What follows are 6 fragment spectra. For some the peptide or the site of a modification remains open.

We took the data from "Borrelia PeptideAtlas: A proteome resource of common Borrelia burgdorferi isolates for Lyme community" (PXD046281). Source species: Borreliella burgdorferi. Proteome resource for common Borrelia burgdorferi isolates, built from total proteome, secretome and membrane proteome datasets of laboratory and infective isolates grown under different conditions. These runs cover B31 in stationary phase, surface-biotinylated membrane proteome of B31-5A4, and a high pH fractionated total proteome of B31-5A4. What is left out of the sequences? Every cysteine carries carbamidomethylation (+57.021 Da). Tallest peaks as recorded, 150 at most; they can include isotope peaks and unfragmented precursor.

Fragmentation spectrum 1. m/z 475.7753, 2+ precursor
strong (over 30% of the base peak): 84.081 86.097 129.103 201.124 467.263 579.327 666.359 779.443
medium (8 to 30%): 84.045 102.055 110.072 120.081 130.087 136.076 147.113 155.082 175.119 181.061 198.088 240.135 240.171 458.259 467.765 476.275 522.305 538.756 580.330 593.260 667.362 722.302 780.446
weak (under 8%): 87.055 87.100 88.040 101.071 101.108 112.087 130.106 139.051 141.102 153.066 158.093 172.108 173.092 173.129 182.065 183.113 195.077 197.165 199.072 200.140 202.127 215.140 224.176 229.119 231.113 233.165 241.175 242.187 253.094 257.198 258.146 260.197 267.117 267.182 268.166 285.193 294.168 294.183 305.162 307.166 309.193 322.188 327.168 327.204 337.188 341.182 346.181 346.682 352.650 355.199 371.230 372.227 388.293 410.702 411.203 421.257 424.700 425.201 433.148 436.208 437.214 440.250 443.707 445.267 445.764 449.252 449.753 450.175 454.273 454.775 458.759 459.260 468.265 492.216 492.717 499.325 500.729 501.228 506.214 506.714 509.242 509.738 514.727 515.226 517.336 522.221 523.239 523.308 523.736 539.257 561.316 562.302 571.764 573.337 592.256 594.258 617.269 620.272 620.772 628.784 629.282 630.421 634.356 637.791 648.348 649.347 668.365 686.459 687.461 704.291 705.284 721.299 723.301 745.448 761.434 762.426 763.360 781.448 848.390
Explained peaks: none
Leading candidate: unknown

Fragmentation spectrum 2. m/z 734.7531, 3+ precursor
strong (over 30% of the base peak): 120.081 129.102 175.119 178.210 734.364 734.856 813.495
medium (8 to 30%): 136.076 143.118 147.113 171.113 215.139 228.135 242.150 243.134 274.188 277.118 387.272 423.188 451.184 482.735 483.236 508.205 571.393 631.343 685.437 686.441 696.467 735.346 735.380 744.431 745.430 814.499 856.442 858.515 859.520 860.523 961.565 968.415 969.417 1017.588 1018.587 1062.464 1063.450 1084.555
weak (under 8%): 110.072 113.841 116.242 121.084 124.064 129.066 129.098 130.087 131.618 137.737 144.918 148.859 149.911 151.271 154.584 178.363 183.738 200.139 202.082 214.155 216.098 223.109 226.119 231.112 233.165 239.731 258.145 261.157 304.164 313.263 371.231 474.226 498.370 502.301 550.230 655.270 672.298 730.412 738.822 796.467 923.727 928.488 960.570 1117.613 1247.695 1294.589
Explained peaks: none
Leading candidate: none found

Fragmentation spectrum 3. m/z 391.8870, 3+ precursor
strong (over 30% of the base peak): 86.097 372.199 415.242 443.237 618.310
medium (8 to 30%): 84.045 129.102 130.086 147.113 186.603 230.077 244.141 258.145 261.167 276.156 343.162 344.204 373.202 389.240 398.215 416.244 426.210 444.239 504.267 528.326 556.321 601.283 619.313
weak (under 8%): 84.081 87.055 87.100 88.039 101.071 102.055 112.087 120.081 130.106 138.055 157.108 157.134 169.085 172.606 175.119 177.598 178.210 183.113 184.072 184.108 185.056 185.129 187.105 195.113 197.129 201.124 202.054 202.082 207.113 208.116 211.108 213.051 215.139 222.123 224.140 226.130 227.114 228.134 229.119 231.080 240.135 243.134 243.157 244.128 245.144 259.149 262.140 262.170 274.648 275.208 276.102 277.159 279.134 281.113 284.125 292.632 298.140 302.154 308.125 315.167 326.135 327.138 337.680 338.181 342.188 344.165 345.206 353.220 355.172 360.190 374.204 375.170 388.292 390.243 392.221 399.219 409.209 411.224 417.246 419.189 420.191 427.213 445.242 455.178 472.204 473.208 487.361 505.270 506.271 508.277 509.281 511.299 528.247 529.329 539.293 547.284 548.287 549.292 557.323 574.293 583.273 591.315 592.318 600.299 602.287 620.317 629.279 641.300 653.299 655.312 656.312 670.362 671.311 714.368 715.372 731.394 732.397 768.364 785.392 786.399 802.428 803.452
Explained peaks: none
Leading candidate: unassigned

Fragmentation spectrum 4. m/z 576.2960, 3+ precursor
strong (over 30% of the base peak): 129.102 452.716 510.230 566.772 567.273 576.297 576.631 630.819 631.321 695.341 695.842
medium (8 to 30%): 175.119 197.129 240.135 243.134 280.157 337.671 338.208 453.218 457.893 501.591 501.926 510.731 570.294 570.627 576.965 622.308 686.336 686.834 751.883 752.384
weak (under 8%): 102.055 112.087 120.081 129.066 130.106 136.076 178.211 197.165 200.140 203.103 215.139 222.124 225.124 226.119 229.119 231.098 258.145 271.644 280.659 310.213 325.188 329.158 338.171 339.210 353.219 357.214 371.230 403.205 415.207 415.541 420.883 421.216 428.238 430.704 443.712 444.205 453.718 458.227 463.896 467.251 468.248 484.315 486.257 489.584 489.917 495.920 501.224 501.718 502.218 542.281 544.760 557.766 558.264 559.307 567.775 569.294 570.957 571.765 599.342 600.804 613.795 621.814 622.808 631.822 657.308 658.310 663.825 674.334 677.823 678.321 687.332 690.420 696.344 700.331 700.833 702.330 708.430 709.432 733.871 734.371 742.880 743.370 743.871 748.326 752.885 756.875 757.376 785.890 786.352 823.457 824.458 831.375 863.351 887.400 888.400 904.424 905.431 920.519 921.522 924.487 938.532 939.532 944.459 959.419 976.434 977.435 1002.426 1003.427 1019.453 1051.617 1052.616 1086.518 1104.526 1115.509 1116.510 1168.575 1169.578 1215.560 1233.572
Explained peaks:
175.119,y(1)
559.307,y(4)
280.157,y(4)^2
674.334,y(5)
337.671,y(5)^2
904.424,y(7)
452.716,y(7)^2
1019.453,y(8)
510.230,y(8)^2
566.772,y(9)^2
630.819,y(10)^2
695.341,y(11)^2
463.896,y(11)^3
751.883,y(12)^2
501.591,y(12)^3
225.124,b(2)
338.208,b(3)
467.251,b(4)
708.430,b(6)
823.457,b(7)
1168.575,b(10)
428.238,y(3)-17
542.281,y(4)-17
271.644,y(4)-17^2
657.308,y(5)-17
329.158,y(5)-17^2
786.352,y(6)-17
887.400,y(7)-17
443.712,y(7)-18^2
444.205,y(7)-17^2
1002.426,y(8)-17
501.224,y(8)-18^2
501.718,y(8)-17^2
1115.509,y(9)-17
557.766,y(9)-18^2
558.264,y(9)-17^2
621.814,y(10)-18^2
622.308,y(10)-17^2
686.336,y(11)-18^2
742.880,y(12)-18^2
743.370,y(12)-17^2
690.420,b(6)-18
197.129,a(2)
310.213,a(3)
570.294,precursor-18^3
576.297,precursor^3
203.103,internal TE-28
215.139,internal LE-28
229.119,internal LD
231.098,internal TE
240.135,internal EK-18
243.134,internal LE
258.145,internal EK
353.219,internal LEK-18
357.214,internal KLD
371.230,internal LEK
484.315,internal ILEK
486.257,internal EKLD
102.055,imm(E)
112.087,imm(R-17)
280.659,y(4)^2 isotope
338.171,y(5)^2 isotope
339.210,b(3) isotope
453.218,y(7)^2 isotope
453.718,y(7)^2 2nd isotope
501.926,y(12)^3 isotope
502.218,y(8)-17^2 isotope
510.731,y(8)^2 isotope
567.273,y(9)^2 isotope
567.775,y(9)^2 2nd isotope
570.627,precursor-18^3 isotope
570.957,precursor-18^3 2nd isotope
576.631,precursor^3 isotope
576.965,precursor^3 2nd isotope
622.808,y(10)-17^2 isotope
631.321,y(10)^2 isotope
631.822,y(10)^2 2nd isotope
658.310,y(5)-17 isotope
686.834,y(11)-18^2 isotope
687.332,y(11)-18^2 2nd isotope
695.842,y(11)^2 isotope
696.344,y(11)^2 2nd isotope
709.432,b(6) isotope
743.871,y(12)-17^2 isotope
752.384,y(12)^2 isotope
752.885,y(12)^2 2nd isotope
824.458,b(7) isotope
888.400,y(7)-17 isotope
905.431,y(7) isotope
1003.427,y(8)-17 isotope
1116.510,y(9)-17 isotope
1169.578,b(10) isotope
Leading candidate: (pyro)-EILEKLDTEDNNRR
Chance of being right: 99%
Lower-ranked matches: nothing close
Precursor mass error: +0.9 ppm
Residues whose order the peaks leave open: E1-I2, T8-E9, N11-R13

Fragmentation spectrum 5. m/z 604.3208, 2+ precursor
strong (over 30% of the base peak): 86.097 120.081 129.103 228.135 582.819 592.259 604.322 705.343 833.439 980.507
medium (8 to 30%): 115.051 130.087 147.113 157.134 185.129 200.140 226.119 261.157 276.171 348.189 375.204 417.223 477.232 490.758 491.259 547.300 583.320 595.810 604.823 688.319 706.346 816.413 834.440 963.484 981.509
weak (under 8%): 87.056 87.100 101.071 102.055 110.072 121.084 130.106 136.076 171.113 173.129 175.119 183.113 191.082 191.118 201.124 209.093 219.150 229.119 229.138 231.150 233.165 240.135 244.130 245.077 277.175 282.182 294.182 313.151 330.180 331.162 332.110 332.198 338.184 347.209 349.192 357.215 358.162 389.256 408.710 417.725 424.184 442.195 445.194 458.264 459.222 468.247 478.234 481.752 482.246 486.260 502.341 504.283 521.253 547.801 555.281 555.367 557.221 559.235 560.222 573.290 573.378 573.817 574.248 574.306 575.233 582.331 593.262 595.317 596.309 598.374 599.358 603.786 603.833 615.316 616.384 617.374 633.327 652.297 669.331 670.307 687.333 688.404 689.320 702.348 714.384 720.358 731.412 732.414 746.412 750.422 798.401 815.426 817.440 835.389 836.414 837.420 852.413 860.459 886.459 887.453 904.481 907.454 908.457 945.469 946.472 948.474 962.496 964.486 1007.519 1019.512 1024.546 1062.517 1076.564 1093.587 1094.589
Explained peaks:
147.113,y(1)
261.157,y(2)
348.189,y(3)
477.232,y(4)
592.259,y(5)
705.343,y(6)
833.439,y(7)
417.223,y(7)^2
980.507,y(8)
490.758,y(8)^2
1093.587,y(9)
547.300,y(9)^2
129.103,y(1)-18
130.087,y(1)-17
244.130,y(2)-17
330.180,y(3)-18
331.162,y(3)-17
459.222,y(4)-18
574.248,y(5)-18
575.233,y(5)-17
687.333,y(6)-18
688.319,y(6)-17
815.426,y(7)-18
816.413,y(7)-17
408.710,y(7)-17^2
962.496,y(8)-18
963.484,y(8)-17
481.752,y(8)-18^2
482.246,y(8)-17^2
1076.564,y(9)-17
201.124,internal LD-28
229.119,internal LD
245.077,internal DE
276.171,internal FK
332.110,internal DES
357.215,internal KLD
358.162,internal LDE
389.256,internal LFK
445.194,internal LDES
486.260,internal KLDE
502.341,internal LFKL
504.283,internal FKLD
86.097,imm(L/I)
87.056,imm(N)
102.055,imm(E)
120.081,imm(F)
87.100,imm(L/I) isotope
121.084,imm(F) isotope
130.106,y(1)-18 isotope
277.175,internal FK isotope
349.192,y(3) isotope
417.725,y(7)^2 isotope
478.234,y(4) isotope
491.259,y(8)^2 isotope
547.801,y(9)^2 isotope
593.262,y(5) isotope
689.320,y(6)-17 isotope
706.346,y(6) isotope
834.440,y(7) isotope
964.486,y(8)-17 isotope
981.509,y(8) isotope
1094.589,y(9) isotope
Leading candidate: (ac)-ALFKLDESNK picked at isotope +1
Chance of being right: 99%
Lower-ranked matches: nothing close
Residues whose order the peaks leave open: none

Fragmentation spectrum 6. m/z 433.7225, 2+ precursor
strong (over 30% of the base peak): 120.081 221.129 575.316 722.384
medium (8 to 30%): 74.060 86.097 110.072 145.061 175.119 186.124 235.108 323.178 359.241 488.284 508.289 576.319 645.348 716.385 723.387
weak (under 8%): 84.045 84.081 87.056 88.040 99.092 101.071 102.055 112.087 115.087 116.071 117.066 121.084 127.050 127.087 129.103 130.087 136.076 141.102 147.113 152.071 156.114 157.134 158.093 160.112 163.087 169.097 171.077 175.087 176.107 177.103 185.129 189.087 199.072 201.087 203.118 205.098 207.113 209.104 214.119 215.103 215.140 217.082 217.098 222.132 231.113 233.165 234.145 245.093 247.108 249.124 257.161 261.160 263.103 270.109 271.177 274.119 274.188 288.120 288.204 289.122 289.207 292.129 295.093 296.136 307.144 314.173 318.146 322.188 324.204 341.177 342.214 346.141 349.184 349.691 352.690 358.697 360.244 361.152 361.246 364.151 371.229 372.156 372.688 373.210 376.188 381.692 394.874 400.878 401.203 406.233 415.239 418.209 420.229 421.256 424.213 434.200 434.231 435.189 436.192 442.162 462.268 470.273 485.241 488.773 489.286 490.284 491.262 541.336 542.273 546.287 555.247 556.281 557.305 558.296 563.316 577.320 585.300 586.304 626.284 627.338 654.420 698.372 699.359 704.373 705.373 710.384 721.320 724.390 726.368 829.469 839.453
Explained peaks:
175.119,y(1)
288.204,y(2)
359.241,y(3)
488.284,y(4)
575.316,y(5)
722.384,y(6)
158.093,y(1)-17
271.177,y(2)-17
342.214,y(3)-17
470.273,y(4)-18
557.305,y(5)-18
704.373,y(6)-18
352.690,y(6)-18^2
116.071,a(1)
157.134,internal AI-28
185.129,internal AI
189.087,internal SE-28
199.072,internal SE-18
201.087,internal EA
207.113,internal FS-28
217.082,internal SE
217.098,internal FS-18
235.108,internal FS
270.109,internal SEA-18
288.120,internal SEA
314.173,internal EAI
346.141,internal FSE-18
364.151,internal FSE
401.203,internal SEAI
435.189,internal FSEA
74.060,imm(T)
84.045,imm(E-18)
86.097,imm(L/I)
102.055,imm(E)
112.087,imm(R-17)
120.081,imm(F)
121.084,imm(F) isotope
289.122,internal SEA isotope
289.207,y(2) isotope
360.244,y(3) isotope
361.246,y(3) 2nd isotope
436.192,internal FSEA isotope
489.286,y(4) isotope
490.284,y(4) 2nd isotope
576.319,y(5) isotope
577.320,y(5) 2nd isotope
705.373,y(6)-18 isotope
723.387,y(6) isotope
724.390,y(6) 2nd isotope
Leading candidate: (ac)-TFSEAIR picked at isotope +1
Chance of being right: 90%
Lower-ranked matches: nothing close
Residues whose order the peaks leave open: none